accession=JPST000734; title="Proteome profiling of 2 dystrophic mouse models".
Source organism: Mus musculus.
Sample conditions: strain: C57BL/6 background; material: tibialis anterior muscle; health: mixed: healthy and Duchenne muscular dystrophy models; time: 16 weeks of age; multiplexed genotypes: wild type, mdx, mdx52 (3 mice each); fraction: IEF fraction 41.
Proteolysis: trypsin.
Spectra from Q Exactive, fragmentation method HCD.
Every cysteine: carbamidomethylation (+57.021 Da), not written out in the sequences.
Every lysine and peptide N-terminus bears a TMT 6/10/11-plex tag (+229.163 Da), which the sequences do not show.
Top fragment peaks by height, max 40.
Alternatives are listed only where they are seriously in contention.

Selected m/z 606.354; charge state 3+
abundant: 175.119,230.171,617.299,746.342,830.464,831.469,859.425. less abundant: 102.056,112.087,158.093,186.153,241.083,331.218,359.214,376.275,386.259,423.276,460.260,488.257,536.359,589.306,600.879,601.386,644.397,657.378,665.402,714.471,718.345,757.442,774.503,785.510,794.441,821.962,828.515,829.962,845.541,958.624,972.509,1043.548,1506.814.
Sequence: EEEELIALKER
Confidence in the match: almost certain, 99%
Modified residues: only the fixed ones
Calculated monoisotopic mass: 1816.0348 Da
Explained intensity: 74%
Bond coverage: 10 of 10
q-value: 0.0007
Source protein: Troponin T, fast skeletal muscle (Tnnt3, Q9QZ47)
Residues: 99-109
Neutral mass: 1816.040 Da
Order not fixed by the main ion series: none
Ions assigned:
intact tag 230.171
b4 746.342
y1 175.119
b5 859.425
b3 617.299
y5 845.541
b1 359.214
y7(2+) 536.359
b2 488.257
b6 972.509
y3(2+) 331.218
b7 1043.548
Imm-E 102.056
a4 718.345
y6 958.624
y5-17 828.515
y1-17 158.093
y5(2+) 423.276
a3 589.306
y4 774.503
b9(2+) 757.442
Imm-R-17 112.087
y8(2+) 600.879
y3-17 644.397
y9(2+) 665.402
a2 460.260